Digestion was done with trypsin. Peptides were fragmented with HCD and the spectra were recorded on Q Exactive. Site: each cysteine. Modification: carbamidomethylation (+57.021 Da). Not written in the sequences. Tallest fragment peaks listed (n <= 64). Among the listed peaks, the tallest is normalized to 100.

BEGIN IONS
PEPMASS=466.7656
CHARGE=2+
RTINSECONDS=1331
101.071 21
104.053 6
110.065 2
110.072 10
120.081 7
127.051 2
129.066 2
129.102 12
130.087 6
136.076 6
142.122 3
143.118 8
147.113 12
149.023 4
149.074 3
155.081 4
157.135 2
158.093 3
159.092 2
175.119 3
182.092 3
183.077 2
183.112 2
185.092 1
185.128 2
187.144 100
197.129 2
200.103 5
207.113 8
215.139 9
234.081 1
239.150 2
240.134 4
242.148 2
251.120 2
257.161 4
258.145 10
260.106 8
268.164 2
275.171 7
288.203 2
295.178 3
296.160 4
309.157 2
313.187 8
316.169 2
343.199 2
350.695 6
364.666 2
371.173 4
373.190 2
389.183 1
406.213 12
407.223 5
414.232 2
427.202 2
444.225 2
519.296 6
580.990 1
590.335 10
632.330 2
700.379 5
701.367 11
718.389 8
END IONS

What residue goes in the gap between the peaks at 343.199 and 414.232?
With a residue mass of 71.037, alanine (A) matches the gap of 71.033.

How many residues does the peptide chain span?
A total of 8 residues.

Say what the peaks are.
a(2)+ (187.14), immonium Q (101.07), y(1)-H2O+ (129.10), y(3)+ (406.21), y(1)+ (147.11), y(6)-NH3+ (701.37), y(2)-NH3+ (258.15), y(5)+ (590.34), b(2)+ (215.14), y(6)+ (718.39), internal MQ (260.11), internal LQA (313.19), y(2)+ (275.17), immonium M (104.05), y(4)+ (519.30), y(1)-NH3+ (130.09), internal QA (200.10), y(2)-H2O+ (257.16), internal AIM (316.17), b(3)+ (343.20), b(2)-H2O+ (197.13), internal AI-CO (157.14), internal LQ (242.15), internal QAIM (444.23), internal IMQ (373.19), internal AI (185.13), b(4)+ (414.23), y(3)-NH3+ (389.18)

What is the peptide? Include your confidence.
TLQAIMQK
Match probability: 0.99

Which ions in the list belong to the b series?
b2, b3 and b4.